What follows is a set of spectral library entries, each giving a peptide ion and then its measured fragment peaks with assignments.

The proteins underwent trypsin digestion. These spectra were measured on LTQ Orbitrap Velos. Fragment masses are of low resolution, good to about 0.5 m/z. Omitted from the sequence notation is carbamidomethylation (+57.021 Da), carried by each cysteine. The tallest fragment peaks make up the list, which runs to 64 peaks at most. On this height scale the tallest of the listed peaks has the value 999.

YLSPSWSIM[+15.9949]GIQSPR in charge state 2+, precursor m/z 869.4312
359.19  144 "y3"
487.28  204 "y4"
516.34  129
631.36  152
632.37  78
657.42  222 "y6"
678.97  115
688.01  999 "y12 2+"
688.90  120
716.36  81 "b6-H2O"
722.56  218
731.50  767 "y13 2+"
732.41  129
734.37  86 "b6"
748.40  71
804.44  272 "y7"
805.44  129 "y7 isotope"
806.31  73
815.16  91
816.07  72
822.48  75
823.58  78
824.56  78
828.12  85
829.18  93
833.47  217
834.46  138
835.52  85
837.60  187
838.63  112
839.42  99
840.32  71
841.43  88
842.61  119
844.49  79
846.62  92
847.62  98
848.73  70
849.84  147
850.65  213
851.57  282
852.52  174
853.64  90
856.12  92
857.05  99
859.20  142
860.09  105
917.46  112 "y8"
980.49  83
981.42  79
1004.50  264 "y9"
1005.47  159 "y9 isotope"
1081.51  133 "b9"
1082.46  89 "b9 isotope"
1104.51  93
1105.49  71
1168.51  153
1169.50  108
1190.56  95 "y10"
1251.57  83 "b11"
1252.48  71 "b11 isotope"
1374.58  114 "y12"
1375.57  73 "y12 isotope"
1379.68  72 "b12"
Chance of being right: 0.99

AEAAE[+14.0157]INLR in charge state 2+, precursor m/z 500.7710
173.14  123 "a2"
201.03  336 "b2"
272.11  299 "b3"
343.13  253 "b4"
364.31  206
383.08  101
385.45  272
386.29  138
397.29  120
400.78  358 "y7 2+"
402.22  403 "y3"
414.35  109
421.90  260
448.30  146
454.28  133
455.31  131
456.30  139
457.47  124
458.34  110
461.43  106
462.45  103
463.36  112
464.39  120
465.33  160 "y8 2+"
468.43  162
469.38  101
470.43  140
471.48  120
472.33  159
473.23  106
478.00  159
479.00  183
481.35  379
482.33  691
483.27  521
484.40  200
485.40  149
486.24  371 "b5"
487.48  280
488.46  208
489.41  131
490.50  920
491.46  886
492.30  259
493.37  114
515.30  538 "y4"
516.27  111 "y4 isotope"
544.80  164
599.27  288 "b6"
602.33  182
612.43  110
647.59  127
648.40  115
655.41  180
658.35  675 "y5"
659.34  153 "y5 isotope"
666.35  398
694.67  491
727.40  229
728.42  114
729.37  468 "y6"
730.34  111 "y6 isotope"
800.39  999 "y7"
801.38  241 "y7 isotope"
Chance of being right: 0.90